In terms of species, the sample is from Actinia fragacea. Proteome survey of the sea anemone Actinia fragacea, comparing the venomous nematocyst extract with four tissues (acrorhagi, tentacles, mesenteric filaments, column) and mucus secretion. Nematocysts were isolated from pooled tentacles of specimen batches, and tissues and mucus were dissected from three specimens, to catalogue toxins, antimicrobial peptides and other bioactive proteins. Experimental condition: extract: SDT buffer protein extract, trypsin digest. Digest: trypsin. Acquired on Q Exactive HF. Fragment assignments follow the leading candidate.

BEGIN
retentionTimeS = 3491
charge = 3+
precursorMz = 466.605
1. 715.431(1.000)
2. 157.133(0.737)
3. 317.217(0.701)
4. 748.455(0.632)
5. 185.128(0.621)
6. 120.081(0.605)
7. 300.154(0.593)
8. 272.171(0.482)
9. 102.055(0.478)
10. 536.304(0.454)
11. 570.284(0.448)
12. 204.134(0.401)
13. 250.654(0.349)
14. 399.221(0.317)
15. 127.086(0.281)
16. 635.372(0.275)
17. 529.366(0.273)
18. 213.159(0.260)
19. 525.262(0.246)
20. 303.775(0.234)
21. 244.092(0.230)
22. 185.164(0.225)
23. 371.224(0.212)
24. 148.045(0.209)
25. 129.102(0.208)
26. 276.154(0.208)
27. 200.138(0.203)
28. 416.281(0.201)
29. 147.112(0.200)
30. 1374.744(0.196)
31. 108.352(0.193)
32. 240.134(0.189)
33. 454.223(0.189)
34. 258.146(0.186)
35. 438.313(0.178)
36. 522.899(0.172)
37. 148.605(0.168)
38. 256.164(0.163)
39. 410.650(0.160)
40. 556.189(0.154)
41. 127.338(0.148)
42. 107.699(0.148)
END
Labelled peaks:
102.06	imm E
129.10	y1-H2O
147.11	y1
157.13	a2
185.13	b2
204.13	y2
256.16	b3
300.15	int. EIG
317.22	y3
399.22	int. GELV
416.28	y4
529.37	y5
536.30	y10²⁺
570.28	b6
715.43	y7
Proposed peptide: IAAANEIGELVIGK - 99%
Molecular formula: C62H108N16O20
Calculated mass: 1396.7926 Da
Matched intensity: 50%
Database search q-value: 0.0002
Order taken from the database: I1-A2, N5-E6, G8-E9